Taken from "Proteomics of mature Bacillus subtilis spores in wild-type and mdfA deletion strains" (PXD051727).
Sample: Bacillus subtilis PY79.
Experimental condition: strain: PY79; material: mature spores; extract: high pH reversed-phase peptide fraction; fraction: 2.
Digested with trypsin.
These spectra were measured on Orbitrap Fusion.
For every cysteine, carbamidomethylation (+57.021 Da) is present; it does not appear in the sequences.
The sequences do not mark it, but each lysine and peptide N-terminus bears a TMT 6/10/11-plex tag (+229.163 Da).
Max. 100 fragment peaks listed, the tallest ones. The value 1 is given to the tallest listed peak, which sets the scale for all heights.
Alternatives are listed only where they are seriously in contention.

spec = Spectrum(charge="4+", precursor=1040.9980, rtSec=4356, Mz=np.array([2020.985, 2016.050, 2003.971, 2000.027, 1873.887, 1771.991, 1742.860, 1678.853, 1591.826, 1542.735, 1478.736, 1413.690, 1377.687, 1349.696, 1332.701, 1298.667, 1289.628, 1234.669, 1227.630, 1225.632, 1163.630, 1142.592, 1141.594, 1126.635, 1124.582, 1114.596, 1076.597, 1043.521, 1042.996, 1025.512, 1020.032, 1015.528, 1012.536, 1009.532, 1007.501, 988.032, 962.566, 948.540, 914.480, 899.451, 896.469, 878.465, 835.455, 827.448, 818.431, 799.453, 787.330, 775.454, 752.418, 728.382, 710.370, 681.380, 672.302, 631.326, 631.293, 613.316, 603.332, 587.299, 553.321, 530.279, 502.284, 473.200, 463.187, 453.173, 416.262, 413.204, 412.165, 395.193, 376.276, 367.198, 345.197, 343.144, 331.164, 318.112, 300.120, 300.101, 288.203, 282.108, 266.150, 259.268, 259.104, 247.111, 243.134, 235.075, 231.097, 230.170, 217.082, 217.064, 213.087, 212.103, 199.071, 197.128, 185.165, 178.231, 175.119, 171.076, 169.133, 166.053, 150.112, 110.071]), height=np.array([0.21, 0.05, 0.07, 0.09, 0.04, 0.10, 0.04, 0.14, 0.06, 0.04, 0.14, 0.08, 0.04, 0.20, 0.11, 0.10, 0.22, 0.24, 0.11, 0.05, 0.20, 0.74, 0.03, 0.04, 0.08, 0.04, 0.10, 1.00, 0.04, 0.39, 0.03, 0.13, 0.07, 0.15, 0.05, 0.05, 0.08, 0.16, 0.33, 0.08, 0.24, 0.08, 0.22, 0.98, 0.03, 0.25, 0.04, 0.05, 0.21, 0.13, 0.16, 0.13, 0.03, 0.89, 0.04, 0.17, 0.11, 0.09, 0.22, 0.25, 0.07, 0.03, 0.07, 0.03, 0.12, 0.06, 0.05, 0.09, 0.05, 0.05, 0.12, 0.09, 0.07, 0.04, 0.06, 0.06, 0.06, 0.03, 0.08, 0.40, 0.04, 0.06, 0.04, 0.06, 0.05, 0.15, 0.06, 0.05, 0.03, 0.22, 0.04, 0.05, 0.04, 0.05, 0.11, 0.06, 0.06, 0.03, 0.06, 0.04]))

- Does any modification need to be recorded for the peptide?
  Yes, namely oxidation on M10 and oxidation on M30.

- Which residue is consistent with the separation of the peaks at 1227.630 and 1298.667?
  Spacing 71.037 -> alanine (A), residue mass 71.037.

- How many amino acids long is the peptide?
  Number of residues: 36.

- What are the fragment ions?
  y1 +R 175.119, y2 +I 288.203, y3 +Q 416.262, y4 +H 553.321, y5 +Q 681.380, y6 +A 752.418, y7 +M[+15.9949] 899.451, y8 +L 1012.536, y10 +SQ 1227.630, y11 +A 1298.667, y12 +D 1413.690, y13 +E 1542.735, y15 +SL 1742.860, y16 +M 1873.887, y18^2+ +PN 1042.996, b1 +D 345.197, b3 +GQ 530.279, b4 +T 631.326, b5 +P 728.382, b6 +V 827.448, b7 +S 914.480, b8 +E 1043.521, b9 +V 1142.592, b10 +M[+15.9949] 1289.628, y7-64 835.455, y8-64 948.540, y9-64 1076.597, y10-64 1163.630, y11-64 1234.669, y12-64 1349.696, y13-64 1478.736, y14-64 1591.826, y15-64 1678.853, y18-64 2020.985, b4-18 613.316, b5-18 710.370, b7-18 896.469, b8-18 1025.512, b9-18 1124.582, b10-64 1225.632, a3 502.284, a4 603.332, a6 799.453, a8 1015.528, a9 1114.596, int(PV-28) 169.133, int(PV) 197.128, int(SE-18) 199.071, int(NP) 212.103, int(TE-18) 213.087, int(M[+15.9949]S-18) 217.064, int(SE) 217.082, int(TE) 231.097, int(M[+15.9949]S) 235.075, int(EL) 243.134, int(VM[+15.9949]) 247.111, int(SGN) 259.104, int(PNM) 343.144, int(PVSE) 413.204, int(SEVM[+15.9949]) 463.187, int(PNMSLE) 672.302, imm. H 110.071, whole tag 230.170

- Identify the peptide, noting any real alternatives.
  * DGQTPVSEVM[+15.9949]STELVSGNPNMSLEDASQLM[+15.9949]AQHQIR, very strong, 98%

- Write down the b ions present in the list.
  b1, b3, b4, b5, b6, b7, b8, b9 and b10.

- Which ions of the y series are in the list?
  y1, y2, y3, y4, y5, y6, y7, y8, y10, y11, y12, y13, y15, y16 and y18.

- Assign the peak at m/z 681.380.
  Peak m/z 681.380 -> y5: the last 5 residues (QHQIR), charge 1+.